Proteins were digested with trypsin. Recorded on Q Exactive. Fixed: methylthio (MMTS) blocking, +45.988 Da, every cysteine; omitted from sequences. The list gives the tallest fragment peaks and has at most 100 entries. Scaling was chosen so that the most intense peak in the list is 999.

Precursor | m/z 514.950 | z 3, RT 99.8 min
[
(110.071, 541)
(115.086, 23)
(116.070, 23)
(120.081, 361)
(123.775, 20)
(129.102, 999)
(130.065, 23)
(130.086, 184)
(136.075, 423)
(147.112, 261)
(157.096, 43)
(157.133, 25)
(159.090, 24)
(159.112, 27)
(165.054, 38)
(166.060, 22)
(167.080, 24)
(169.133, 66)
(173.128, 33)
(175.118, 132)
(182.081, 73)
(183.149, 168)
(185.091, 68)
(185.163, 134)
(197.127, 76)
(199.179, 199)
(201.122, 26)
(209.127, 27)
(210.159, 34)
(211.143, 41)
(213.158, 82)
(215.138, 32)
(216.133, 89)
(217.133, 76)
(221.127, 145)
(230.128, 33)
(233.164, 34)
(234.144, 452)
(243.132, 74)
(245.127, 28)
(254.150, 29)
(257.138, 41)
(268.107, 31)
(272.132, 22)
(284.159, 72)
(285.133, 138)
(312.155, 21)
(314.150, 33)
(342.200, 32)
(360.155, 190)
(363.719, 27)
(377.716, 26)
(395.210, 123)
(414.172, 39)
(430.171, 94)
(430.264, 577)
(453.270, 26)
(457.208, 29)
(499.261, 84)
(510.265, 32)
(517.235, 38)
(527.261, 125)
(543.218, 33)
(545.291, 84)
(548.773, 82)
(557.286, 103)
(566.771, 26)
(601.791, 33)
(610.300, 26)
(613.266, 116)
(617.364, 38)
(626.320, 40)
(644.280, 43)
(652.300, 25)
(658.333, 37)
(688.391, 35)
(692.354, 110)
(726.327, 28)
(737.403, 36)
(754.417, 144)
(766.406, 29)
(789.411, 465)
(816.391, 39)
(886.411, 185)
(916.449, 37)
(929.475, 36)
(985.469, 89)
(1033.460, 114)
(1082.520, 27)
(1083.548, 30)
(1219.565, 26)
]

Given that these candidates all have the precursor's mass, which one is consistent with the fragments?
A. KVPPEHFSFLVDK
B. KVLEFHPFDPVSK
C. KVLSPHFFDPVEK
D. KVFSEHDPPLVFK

It's B: KVLEFHPFDPVSK.

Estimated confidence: 99%
Peak labels: imm H (110.071), imm F (120.081), y1-H2O+ (129.102), y1-NH3+ (130.086), y1+ (147.112), internal PV-CO (169.133), internal VL-CO (185.163), internal PV (197.127), b2-H2O+ (210.159), b2-NH3+ (211.143), internal VL (213.158), internal LE-CO (215.138), y2-H2O+ (216.133), internal PF-CO (217.133), y2+ (234.144), internal LE (243.132), internal PF (245.127), internal FH-CO (257.138), internal PVS (284.159), internal FH (285.133), internal DPV (312.155), internal VLE (342.200), internal PFD (360.155), b6++ (377.716), y7++ (395.210), y4+ (430.264), b4-NH3+ (453.270), internal PFDP (457.208), internal LEFH (527.261), y5+ (545.291), b9-NH3++ (548.773), b9++ (557.286), y10++ (601.791), b5+ (617.364), y11++ (658.333), y6+ (692.354), b6-NH3+ (737.403), b6+ (754.417), y7+ (789.411)